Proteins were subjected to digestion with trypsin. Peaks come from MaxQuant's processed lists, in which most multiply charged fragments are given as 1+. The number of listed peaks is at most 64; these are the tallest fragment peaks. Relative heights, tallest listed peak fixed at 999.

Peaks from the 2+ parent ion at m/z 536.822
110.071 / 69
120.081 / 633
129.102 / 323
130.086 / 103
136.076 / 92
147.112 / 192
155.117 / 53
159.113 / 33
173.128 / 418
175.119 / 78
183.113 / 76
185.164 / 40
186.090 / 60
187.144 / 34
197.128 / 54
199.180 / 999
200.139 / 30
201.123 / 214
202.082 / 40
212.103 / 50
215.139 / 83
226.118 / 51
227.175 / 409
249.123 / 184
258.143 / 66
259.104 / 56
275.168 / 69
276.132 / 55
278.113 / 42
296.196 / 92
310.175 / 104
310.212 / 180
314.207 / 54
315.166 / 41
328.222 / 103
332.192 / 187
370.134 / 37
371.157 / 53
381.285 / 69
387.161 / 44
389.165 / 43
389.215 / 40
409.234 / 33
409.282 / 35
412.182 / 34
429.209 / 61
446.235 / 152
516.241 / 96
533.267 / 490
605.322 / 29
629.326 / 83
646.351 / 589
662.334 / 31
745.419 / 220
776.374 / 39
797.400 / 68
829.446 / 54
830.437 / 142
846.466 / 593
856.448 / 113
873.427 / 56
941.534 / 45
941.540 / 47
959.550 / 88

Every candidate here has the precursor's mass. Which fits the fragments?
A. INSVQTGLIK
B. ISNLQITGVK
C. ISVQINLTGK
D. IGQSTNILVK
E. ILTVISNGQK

Answer: E, ILTVISNGQK. Matching b and y ions: 3 for A, 4 for B, 3 for C, 2 for D and 11 for E.

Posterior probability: 0.99
Ions assigned:
mz,ion
129.10,y1-H2O
130.09,y1-NH3
147.11,y1
173.13,internal TV-CO
183.11,internal TV-H2O
187.14,internal LT-CO
197.13,internal LT-H2O
199.18,a2
201.12,internal TV
202.08,internal SN
215.14,internal LT
227.18,b2
258.14,y2-NH3
259.10,internal SNG
275.17,y2
296.20,internal LTV-H2O
310.21,b3-H2O
314.21,internal LTV
315.17,y3-NH3
328.22,b3
332.19,y3
387.16,internal SNGQ
409.28,b4-H2O
429.21,y4-NH3
446.24,y4
516.24,y5-NH3
533.27,y5
629.33,y6-NH3
646.35,y6
745.42,y7
829.45,y8-NH3
846.47,y8
941.54,y9-H2O
959.55,y9